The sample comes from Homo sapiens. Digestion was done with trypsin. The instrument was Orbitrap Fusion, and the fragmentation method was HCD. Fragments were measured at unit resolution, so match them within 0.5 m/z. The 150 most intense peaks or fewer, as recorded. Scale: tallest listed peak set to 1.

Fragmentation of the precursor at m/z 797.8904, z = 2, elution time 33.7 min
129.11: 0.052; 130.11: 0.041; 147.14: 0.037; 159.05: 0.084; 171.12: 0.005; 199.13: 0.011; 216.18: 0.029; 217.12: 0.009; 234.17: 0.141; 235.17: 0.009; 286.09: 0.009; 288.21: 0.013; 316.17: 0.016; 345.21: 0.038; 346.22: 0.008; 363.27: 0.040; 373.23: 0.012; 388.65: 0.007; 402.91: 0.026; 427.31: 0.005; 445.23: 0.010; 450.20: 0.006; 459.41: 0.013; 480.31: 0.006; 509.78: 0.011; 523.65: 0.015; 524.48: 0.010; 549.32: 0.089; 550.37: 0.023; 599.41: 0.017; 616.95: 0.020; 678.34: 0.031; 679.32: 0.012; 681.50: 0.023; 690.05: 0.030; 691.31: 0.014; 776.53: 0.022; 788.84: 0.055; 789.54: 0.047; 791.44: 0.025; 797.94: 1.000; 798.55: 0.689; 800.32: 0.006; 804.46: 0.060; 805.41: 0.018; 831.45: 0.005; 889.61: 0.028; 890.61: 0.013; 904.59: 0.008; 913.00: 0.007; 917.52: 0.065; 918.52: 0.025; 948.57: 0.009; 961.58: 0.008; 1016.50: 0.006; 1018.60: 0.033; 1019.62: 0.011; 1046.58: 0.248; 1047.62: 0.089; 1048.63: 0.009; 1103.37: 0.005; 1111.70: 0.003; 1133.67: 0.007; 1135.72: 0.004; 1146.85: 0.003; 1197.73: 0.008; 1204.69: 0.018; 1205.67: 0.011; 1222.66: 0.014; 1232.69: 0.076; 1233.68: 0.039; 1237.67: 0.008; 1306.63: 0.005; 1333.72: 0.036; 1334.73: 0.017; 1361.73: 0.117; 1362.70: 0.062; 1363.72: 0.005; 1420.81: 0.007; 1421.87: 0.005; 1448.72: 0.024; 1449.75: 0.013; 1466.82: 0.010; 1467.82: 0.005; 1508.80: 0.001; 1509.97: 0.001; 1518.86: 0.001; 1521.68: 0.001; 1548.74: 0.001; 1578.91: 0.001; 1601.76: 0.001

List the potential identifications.
- SERSSSGLLEWESK - 99%

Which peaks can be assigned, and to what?
147.14 = y1 | 234.17 = y2 | 363.27 = y3 | 549.32 = y4 | 678.34 = y5 | 791.44 = y6 | 904.59 = y7 | 961.58 = y8 | 1222.66 = y11 | 690.05 = y12++ | 373.23 = b3 | 691.31 = b7 | 804.46 = b8 | 402.91 = b8++ | 917.52 = b9 | 1046.58 = b10 | 1232.69 = b11 | 616.95 = b11++ | 1361.73 = b12 | 1448.72 = b13 | 129.11 = y1-H2O | 216.18 = y2-H2O | 199.13 = b2-H2O | 776.53 = a8 | 889.61 = a9 | 1018.60 = a10 | 1333.72 = a12 | 1420.81 = a13 | 788.84 = parent-H2O++ | 159.05 = Imm-W | 550.37 = y4 M+1 | 679.32 = y5 M+1 | 805.41 = b8 M+1 | 918.52 = b9 M+1 | 1047.62 = b10 M+1 | 1233.68 = b11 M+1 | 1362.70 = b12 M+1 | 1449.75 = b13 M+1

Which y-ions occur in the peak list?
y1, y2, y3, y4, y5, y6, y7, y8, y11 and y12.

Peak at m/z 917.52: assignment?
Assignment for m/z 917.52: b9, i.e. the first 9 residues (SERSSSGLL), charge 1+.

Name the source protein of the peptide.
Heterogeneous nuclear ribonucleoprotein L (HNRNPL, P14866), residues 539 to 552.

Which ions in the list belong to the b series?
b3, b7, b8, b9, b10, b11, b12 and b13.